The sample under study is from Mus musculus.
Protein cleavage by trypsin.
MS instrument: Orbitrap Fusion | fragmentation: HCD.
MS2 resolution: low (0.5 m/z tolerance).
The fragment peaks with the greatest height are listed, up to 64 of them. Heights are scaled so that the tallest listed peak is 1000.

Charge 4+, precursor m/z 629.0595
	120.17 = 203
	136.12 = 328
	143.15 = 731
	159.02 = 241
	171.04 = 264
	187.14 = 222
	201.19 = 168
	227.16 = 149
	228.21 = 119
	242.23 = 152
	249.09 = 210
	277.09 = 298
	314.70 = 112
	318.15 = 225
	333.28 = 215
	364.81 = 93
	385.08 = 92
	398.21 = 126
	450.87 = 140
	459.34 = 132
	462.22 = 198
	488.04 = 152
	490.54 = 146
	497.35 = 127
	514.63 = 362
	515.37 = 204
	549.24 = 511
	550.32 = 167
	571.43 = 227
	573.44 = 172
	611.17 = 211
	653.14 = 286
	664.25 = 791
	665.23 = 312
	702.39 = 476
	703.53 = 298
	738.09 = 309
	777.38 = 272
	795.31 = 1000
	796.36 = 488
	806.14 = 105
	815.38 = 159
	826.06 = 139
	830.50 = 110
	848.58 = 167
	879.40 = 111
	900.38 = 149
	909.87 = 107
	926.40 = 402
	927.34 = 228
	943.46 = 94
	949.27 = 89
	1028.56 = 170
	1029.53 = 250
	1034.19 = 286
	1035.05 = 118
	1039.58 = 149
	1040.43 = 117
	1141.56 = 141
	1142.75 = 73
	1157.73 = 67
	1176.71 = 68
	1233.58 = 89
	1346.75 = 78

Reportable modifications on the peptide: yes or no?
None.

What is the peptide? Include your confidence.
GIFEPFGRIESIQLMMDSETGR
Confidence: high, 99%

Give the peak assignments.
{"333.28": "y3", "462.22": "y4", "549.24": "y5", "664.25": "y6", "795.31": "y7", "398.21": "y7²⁺", "926.40": "y8", "1039.58": "y9", "1034.19": "y18²⁺", "171.04": "b2", "318.15": "b3", "1233.58": "b11", "1346.75": "b12", "738.09": "b13²⁺", "1141.56": "b20²⁺", "777.38": "y7-H2O", "143.15": "a2", "120.17": "imm F", "550.32": "y5+i", "665.23": "y6+i", "796.36": "y7+i", "927.34": "y8+i", "1040.43": "y9+i"}

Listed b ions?
b2, b3, b11, b12, b13 and b20.